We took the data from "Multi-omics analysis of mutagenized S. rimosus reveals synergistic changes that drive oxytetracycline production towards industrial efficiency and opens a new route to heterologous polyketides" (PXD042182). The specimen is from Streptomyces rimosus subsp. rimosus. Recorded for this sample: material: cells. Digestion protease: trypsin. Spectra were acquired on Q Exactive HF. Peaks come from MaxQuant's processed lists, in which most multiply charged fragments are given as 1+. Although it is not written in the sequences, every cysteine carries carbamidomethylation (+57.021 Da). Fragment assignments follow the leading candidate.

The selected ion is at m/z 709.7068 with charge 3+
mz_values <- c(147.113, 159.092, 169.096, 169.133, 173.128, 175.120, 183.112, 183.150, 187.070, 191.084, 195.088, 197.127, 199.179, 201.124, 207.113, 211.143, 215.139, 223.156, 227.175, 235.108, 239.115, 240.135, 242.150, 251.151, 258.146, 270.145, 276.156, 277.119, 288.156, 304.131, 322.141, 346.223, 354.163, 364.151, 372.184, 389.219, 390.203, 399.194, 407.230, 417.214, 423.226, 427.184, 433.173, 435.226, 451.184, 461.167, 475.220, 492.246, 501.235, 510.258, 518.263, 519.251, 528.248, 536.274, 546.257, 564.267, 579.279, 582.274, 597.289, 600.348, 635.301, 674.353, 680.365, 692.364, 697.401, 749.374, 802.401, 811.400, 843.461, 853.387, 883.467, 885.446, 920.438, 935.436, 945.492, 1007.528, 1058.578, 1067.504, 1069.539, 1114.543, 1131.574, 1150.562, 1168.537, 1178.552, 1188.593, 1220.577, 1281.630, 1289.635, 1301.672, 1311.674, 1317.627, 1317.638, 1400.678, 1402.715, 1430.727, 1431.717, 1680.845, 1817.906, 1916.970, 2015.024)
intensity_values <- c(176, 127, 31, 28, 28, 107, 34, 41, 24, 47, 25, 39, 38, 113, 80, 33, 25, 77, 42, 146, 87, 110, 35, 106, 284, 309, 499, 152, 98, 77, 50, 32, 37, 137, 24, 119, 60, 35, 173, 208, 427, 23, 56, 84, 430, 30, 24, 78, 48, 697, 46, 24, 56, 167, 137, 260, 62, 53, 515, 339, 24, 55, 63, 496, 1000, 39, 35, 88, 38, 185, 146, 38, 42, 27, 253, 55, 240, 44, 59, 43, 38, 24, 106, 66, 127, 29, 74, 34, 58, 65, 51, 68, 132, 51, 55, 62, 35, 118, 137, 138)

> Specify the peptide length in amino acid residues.
Number of residues: 20.

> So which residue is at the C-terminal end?
R, arginine.

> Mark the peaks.
175.120: y1
600.348: y6
697.401: y7
883.467: y9
1069.539: y10
1680.845: y16
1817.906: y17
1916.970: y18
1007.528: y19++
211.143: b2
1058.578: b10
1301.672: b12
1430.727: b13
680.365: y7-NH3
183.150: a2
240.135: internal SGL-H2O
258.146: internal SGL
270.145: internal PTA
159.092: imm W

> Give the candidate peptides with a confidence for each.
IPVHRPTAADWGEPPASGLR (99%)

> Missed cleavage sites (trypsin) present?
None.

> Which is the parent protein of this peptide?
L-ascorbate-6-phosphate lactonase UlaG (ulaG, A0ABY3YUL4), residues 87 to 106.

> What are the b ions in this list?
b2, b10, b12 and b13.